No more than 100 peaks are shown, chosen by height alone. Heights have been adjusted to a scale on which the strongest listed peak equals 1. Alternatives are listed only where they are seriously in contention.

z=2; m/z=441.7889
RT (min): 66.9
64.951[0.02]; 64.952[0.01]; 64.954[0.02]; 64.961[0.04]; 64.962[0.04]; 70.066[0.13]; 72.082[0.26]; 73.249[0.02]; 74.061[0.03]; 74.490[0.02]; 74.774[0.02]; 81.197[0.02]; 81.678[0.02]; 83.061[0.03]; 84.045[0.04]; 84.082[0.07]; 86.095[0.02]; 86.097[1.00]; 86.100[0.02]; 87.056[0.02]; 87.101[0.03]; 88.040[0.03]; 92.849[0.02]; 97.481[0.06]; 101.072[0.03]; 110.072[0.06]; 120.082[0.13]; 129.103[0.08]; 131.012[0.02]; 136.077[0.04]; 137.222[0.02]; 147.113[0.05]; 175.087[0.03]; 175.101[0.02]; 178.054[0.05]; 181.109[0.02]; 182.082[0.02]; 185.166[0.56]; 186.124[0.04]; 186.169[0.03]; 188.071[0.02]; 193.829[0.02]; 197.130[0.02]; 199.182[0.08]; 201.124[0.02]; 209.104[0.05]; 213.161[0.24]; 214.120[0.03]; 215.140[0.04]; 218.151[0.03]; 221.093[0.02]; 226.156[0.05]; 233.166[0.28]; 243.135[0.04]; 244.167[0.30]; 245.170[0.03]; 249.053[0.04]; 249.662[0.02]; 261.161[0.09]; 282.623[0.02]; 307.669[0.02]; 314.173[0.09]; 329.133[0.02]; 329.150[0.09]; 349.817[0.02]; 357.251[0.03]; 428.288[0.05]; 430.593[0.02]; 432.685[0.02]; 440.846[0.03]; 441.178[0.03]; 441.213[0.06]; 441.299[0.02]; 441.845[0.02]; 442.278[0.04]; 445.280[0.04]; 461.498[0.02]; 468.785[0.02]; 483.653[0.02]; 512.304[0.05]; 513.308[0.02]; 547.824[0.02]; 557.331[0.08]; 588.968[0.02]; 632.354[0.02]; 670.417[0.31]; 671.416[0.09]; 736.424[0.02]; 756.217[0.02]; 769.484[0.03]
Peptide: LVLEALPK (confidence 99%)
Mods: none | Calculated mass: 881.5586 Da | Share of listed intensity explained: 61% | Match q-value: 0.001 | Precursor neutral mass: 881.563 Da | Cleavage: one end was not made by the enzyme | Residues whose order the peaks leave open: none
What each peak is: immonium P 70.066; immonium V 72.082; immonium E-H2O 84.045; immonium K-NH3 84.082; immonium L/I 86.097; immonium L/I 13C 87.101; y1-H2O 129.103; y1 147.113; a2 185.166; a2 13C 186.169; b2 213.161; internal LE-CO 215.140; y2-H2O 226.156; internal LE 243.135; y2 244.167; y2 13C 245.170; internal LEA 314.173; y3 357.251; y4 428.288; y5 557.331; y6 670.417; y6 13C 671.416; y7 769.484

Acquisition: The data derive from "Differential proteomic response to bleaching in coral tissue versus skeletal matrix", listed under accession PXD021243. Sample conditions: organism: Montipora capitata; material: skeletal matrix; treatment: non-bleached. Proteins were subjected to digestion with trypsin. Mass spectrometer: Q Exactive. Fragmentation method: HCD.